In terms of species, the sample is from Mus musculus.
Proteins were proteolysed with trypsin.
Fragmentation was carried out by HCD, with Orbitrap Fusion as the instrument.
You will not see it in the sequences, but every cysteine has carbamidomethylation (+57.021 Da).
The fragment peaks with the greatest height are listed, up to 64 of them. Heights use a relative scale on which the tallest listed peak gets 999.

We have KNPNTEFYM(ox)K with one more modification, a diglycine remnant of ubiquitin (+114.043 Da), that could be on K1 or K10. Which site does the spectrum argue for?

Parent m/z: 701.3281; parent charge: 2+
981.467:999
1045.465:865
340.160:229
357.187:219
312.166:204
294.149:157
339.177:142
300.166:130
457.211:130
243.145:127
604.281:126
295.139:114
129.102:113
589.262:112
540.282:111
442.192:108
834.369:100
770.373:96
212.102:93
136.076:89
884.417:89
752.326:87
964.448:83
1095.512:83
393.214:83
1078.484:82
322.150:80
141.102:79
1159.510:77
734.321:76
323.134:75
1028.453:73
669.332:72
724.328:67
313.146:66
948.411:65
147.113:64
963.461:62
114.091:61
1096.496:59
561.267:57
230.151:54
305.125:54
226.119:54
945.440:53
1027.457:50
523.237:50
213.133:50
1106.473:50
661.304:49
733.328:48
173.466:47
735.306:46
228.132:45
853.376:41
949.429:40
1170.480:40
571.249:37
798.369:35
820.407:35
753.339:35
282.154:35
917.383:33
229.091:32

Modification at K1 explains y2+ at 294.149, b2+ at 357.187 and y8+ at 1045.465; modification at K10 does not. The location is K1: K(gg)NPNTEFYM(ox)K.

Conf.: 99%
Fragment ions: 147.113 -> y1+, 294.149 -> y2+, 457.211 -> y3+, 604.281 -> y4+, 733.328 -> y5+, 834.369 -> y6+, 948.411 -> y7+, 1045.465 -> y8+, 523.237 -> y8++, 1159.510 -> y9+, 357.187 -> b2+, 669.332 -> b5+, 798.369 -> b6+, 945.440 -> b7+, 129.102 -> y1-H2O+, 230.151 -> y2-CH4SO+, 393.214 -> y3-CH4SO+, 540.282 -> y4-CH4SO+, 770.373 -> y6-CH4SO+, 884.417 -> y7-CH4SO+, 981.467 -> y8-CH4SO+, 1027.457 -> y8-H2O+, 1095.512 -> y9-CH4SO+, 571.249 -> y9-H2O++, 339.177 -> b2-H2O+, 340.160 -> b2-NH3+, 442.192 -> internal PNTE, 589.262 -> internal PNTEF, 752.326 -> internal PNTEFY, 136.076 -> immonium Y